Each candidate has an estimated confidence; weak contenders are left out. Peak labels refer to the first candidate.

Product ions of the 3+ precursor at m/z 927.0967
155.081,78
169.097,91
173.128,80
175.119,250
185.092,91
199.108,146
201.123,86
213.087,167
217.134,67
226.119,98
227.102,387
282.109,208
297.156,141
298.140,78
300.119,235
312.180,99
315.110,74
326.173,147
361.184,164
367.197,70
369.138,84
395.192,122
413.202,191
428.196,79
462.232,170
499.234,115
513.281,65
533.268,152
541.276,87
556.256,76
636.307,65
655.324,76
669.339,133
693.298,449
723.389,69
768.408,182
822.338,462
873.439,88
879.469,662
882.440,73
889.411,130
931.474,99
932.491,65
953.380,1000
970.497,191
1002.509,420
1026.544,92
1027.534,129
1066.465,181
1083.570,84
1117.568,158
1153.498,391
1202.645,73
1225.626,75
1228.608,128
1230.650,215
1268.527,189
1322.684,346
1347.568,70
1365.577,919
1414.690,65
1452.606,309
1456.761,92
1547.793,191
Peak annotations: 155.081 (int. GP) | 169.097 (int. AP) | 173.128 (int. SI-CO) | 175.119 (y1+) | 185.092 (int. SP) | 199.108 (int. PE-CO) | 201.123 (int. SI) | 213.087 (int. PD) | 227.102 (int. PE) | 282.109 (int. SPD-H2O) | 298.140 (int. APE) | 300.119 (int. SPD) | 315.110 (int. GPC(cam)) | 326.173 (int. PEV) | 361.184 (y3+) | 413.202 (int. PEVS) | 428.196 (b4+) | 462.232 (y4+) | 499.234 (int. PC(cam)LQ) | 513.281 (a5+) | 533.268 (y5+) | 541.276 (b5+) | 669.339 (b6+) | 693.298 (y6+) | 768.408 (b7+) | 822.338 (y7+) | 931.474 (b8+) | 953.380 (y8+) | 1002.509 (b9+) | 1066.465 (y9+) | 1153.498 (y10+) | 1228.608 (b11+) | 1268.527 (y11+) | 1347.568 (y12-H2O+) | 1365.577 (y12+) | 1452.606 (y13+)
Rank 1: LGPC(cam)LQVYAPEVSPDSIMEC(cam)ATGER
Probability: 99%
Modifications: carbamidomethylation on C4 and carbamidomethylation on C20
Elemental formula: C117H187N31O41S3
Calculated monoisotopic mass: 2778.2663 Da
Precursor mass error: +0.7 ppm
Intensity explained: 69%
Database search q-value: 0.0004
Measured neutral mass: 2778.268 Da
Order not shown by the fragments: L1-C4, P10-E11, G23-E24

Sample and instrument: This one is from Cricetulus griseus. Conditions of this sample: strain: CHO cells; material: cells; extract: membrane fraction. Enzyme used for proteolysis: trypsin. Recorded on Q Exactive HF. Fragment peaks have been charge-reduced to 1+ wherever their charge could be determined.